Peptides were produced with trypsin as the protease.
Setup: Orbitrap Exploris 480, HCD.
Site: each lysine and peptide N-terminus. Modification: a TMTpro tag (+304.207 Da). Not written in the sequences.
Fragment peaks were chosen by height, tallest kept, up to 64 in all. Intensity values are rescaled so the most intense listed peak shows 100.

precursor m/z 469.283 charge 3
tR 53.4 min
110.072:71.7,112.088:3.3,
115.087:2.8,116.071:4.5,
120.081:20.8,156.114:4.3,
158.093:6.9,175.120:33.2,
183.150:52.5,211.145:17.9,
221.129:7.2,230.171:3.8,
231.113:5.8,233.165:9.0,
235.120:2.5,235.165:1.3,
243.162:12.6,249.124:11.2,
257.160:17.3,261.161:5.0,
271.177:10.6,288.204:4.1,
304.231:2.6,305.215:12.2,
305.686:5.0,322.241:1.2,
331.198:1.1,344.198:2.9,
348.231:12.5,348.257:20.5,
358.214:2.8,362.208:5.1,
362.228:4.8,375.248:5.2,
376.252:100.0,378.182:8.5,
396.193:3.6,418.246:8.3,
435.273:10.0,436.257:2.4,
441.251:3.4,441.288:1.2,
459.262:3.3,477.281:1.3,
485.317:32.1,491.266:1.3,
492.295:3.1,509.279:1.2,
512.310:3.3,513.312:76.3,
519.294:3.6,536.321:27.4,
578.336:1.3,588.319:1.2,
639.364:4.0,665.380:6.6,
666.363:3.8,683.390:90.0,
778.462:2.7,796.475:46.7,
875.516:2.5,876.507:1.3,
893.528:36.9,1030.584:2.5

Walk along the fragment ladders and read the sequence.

Precursor at m/z 469.283 and 3+, hence neutral mass 1404.827 Da.

The y series is read from the C-terminus and starts from water plus a proton (19.018):
y1 175.120: +156.102 = R
y2 288.204: +113.084 = L/I
y3 435.273: +147.069 = F
y4 536.321: +101.048 = T
y5 683.390: +147.069 = F
y6 796.475: +113.085 = L/I
y7 893.528: +97.053 = P
y8 1030.584: +137.056 = H
Spacing between the final y ion and MH+: 375.25 = A with the terminal +304.21

b ladder (N-terminus first), start = proton (1.007):
b1 376.252: +375.245 = A with the terminal +304.21
b2 513.312: +137.060 = H

Sequence matched: AHPLFTFLR (theoretical mass 1404.820 Da). The steps do not tell L from I, so the letters chosen there are not shown by the ladders.

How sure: high, 99%
Fragment assignments: 175.120 [y1 +R] | 288.204 [y2 +L] | 435.273 [y3 +F] | 536.321 [y4 +T] | 683.390 [y5 +F] | 796.475 [y6 +L] | 893.528 [y7 +P] | 1030.584 [y8 +H] | 344.198 [y8+++] | 376.252 [b1 +A] | 513.312 [b2 +H] | 257.160 [b2++] | 305.686 [b3++ +P] | 362.228 [b4++ +L] | 158.093 [y1-NH3] | 271.177 [y2-NH3] | 418.246 [y3-NH3] | 519.294 [y4-NH3] | 665.380 [y5-H2O] | 666.363 [y5-NH3] | 778.462 [y6-H2O] | 875.516 [y7-H2O] | 876.507 [y7-NH3] | 477.281 [b6-H2O++] | 348.257 [a1] | 485.317 [a2] | 183.150 [internal PL-CO] | 211.145 [internal PL] | 221.129 [internal FT-CO] | 231.113 [internal FT-H2O] | 233.165 [internal LF-CO] | 235.120 [internal HP] | 249.124 [internal FT] | 261.161 [internal LF] | 358.214 [internal PLF] | 362.208 [internal LFT] | 378.182 [internal FTF-H2O] | 396.193 [internal FTF] | 459.262 [internal PLFT] | 509.279 [internal LFTF] | 110.072 [immonium H] | 112.088 [immonium R-NH3] | 120.081 [immonium F] | 305.215 [whole tag]